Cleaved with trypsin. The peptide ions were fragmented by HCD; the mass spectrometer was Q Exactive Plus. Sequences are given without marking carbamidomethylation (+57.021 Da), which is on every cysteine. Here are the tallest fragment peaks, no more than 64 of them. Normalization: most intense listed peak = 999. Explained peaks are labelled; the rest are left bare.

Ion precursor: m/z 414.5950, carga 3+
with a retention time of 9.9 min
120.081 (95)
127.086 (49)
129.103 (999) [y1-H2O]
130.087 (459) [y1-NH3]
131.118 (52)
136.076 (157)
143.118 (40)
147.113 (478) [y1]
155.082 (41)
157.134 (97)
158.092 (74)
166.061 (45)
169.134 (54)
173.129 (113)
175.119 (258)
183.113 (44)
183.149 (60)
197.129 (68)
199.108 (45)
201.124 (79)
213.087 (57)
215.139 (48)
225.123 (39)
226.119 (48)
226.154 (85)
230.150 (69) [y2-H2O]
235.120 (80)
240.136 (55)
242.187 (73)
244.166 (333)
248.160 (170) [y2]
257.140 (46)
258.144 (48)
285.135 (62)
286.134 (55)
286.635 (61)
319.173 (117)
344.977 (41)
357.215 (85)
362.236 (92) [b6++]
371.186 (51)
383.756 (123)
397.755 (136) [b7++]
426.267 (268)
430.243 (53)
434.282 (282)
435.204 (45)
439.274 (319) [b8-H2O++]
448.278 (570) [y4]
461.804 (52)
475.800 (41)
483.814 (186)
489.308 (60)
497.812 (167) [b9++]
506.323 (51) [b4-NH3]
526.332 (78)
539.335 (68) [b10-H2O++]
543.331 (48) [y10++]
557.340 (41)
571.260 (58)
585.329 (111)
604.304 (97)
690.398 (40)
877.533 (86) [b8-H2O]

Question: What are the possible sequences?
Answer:
1. RRPILSATVTK (secure)

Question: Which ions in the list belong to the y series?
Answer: y1, y2, y4 and y10.